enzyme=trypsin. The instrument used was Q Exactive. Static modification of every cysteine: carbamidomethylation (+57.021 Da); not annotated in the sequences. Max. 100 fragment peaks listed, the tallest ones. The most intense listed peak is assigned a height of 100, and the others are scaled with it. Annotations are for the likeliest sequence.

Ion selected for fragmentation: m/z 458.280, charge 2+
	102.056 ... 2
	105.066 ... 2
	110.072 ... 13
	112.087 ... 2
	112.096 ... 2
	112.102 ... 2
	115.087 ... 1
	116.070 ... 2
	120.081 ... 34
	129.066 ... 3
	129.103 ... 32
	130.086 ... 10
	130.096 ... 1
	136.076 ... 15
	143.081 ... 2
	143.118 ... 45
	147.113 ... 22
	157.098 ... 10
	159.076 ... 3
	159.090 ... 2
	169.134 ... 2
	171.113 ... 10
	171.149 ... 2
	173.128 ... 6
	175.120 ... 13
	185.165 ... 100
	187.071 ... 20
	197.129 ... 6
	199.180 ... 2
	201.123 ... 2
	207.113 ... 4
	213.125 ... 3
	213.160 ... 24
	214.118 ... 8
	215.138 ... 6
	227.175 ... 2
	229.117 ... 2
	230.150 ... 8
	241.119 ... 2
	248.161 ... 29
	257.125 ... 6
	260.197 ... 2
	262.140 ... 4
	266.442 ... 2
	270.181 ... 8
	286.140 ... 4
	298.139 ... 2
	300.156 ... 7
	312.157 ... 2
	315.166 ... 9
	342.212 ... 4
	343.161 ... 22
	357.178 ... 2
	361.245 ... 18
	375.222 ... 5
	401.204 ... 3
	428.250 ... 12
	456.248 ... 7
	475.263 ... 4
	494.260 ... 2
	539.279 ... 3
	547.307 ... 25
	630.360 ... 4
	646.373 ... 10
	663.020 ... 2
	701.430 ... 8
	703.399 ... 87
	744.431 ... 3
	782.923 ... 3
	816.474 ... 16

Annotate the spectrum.
147.113 y1 +K, 248.161 y2 +T, 361.245 y3 +I, 547.307 y5 +GE, 646.373 y6 +V, 703.399 y7 +G, 213.160 b2 +VL, 270.181 b3 +G, 129.103 y1-H2O, 130.086 y1-NH3, 230.150 y2-H2O, 185.165 a2, 143.118 int LG-CO, 157.098 int GV, 159.076 int GE-CO, 171.113 int LG, 187.071 int GE, 197.129 int IT-H2O, 214.118 int GVG, 215.138 int IT, 286.140 int VGE, 300.156 int GEI, 343.161 int GVGE, 401.204 int GEIT, 102.056 Imm-E

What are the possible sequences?
VLGVGEITK (0.99)

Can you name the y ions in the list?
y1, y2, y3, y5, y6 and y7.

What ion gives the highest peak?
What appears at m/z 185.165 is a2, namely the first 2 residues (VL), charge 1+, minus CO.

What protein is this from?
Large ribosomal subunit protein uL15 (rplO, S6A256, Treponema pedis), residues 113 to 121.